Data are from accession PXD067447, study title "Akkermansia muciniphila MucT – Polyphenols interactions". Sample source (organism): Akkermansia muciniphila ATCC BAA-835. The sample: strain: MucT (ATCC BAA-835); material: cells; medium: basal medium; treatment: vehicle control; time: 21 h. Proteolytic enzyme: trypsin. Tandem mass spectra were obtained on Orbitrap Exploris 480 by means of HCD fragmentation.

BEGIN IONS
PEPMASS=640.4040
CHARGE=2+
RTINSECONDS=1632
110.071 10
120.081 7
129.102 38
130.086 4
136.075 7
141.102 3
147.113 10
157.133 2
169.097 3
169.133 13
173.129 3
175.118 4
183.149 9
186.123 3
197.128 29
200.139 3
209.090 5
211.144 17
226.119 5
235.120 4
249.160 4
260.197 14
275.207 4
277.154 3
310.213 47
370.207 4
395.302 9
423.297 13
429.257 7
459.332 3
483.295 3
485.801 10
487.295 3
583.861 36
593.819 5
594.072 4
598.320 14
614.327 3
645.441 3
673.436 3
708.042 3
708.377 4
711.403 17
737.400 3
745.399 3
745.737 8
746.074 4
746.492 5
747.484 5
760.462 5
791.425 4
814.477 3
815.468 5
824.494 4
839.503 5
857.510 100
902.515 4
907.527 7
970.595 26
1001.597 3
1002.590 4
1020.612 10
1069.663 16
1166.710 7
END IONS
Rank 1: IPVLPSGKLDIK
Chance of being right: 99%
Modifications: none | Precursor error: +1.8 ppm | Cleavages seen: 7 of 11 | Species: Akkermansia muciniphila | Observed mass: 1278.793 Da | Residues whose order the peaks leave open: S6-D10
Annotation: 147.113 is y1 +K, 260.197 is y2 +I, 760.462 is y7, 857.510 is y8 +P, 429.257 is y8²⁺, 970.595 is y9 +L, 485.801 is y9²⁺, 1069.663 is y10 +V, 1166.710 is y11 +P, 583.861 is y11²⁺, 211.144 is b2 +IP, 310.213 is b3 +V, 423.297 is b4 +L, 1020.612 is b10, 129.102 is y1-H2O, 130.086 is y1-NH3, 839.503 is y8-H2O, 1002.590 is b10-H2O, 183.149 is a2, 395.302 is a4, 169.133 is int(PV-CO), 186.123 is int(GK), 197.128 is int(PV), 370.207 is int(PSGK), 483.295 is int(PSGKL), 598.320 is int(PSGKLD)